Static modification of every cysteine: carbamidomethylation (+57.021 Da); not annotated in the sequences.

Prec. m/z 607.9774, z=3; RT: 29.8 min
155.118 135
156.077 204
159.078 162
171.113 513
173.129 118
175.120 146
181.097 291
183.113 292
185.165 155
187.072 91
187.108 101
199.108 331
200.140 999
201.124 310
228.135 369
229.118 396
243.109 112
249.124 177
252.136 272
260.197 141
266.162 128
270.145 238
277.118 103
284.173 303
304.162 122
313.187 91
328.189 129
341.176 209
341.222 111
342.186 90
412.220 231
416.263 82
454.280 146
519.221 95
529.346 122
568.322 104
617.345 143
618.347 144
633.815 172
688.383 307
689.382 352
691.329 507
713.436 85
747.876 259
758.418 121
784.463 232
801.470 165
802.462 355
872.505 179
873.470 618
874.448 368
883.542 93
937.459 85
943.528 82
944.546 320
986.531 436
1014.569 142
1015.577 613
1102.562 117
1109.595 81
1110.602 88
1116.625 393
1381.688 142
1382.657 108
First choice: LDVLN(deam)GDDYKEEGILK - 85%
Modifications: deamidation on N5
Elemental formula: C80H128N18O30
Monoisotopic mass: 1820.9044 Da
Explained intensity: 16%
Backbone bonds with an ion: 6 of 15
Neutral mass: 1820.910 Da
Order not shown by the fragments: L1-D2, G6-K10, E11-I14, L15-K16
Ions assigned: 201.124 [a2], 229.118 [b2], 260.197 [y2], 328.189 [b3], 633.815 [y11++], 688.383 [y6], 691.329 [y12++], 747.876 [y13++]

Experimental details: Conditions of this sample: organism: Plasmodium falciparum; strain: NF54; extract: streptavidin pull-down of biotinylated proteins; method: nanoLC-MS/MS Orbitrap Exploris 480 DDA positive mode. Cleavage enzyme: trypsin. Which fragmentation method? HCD.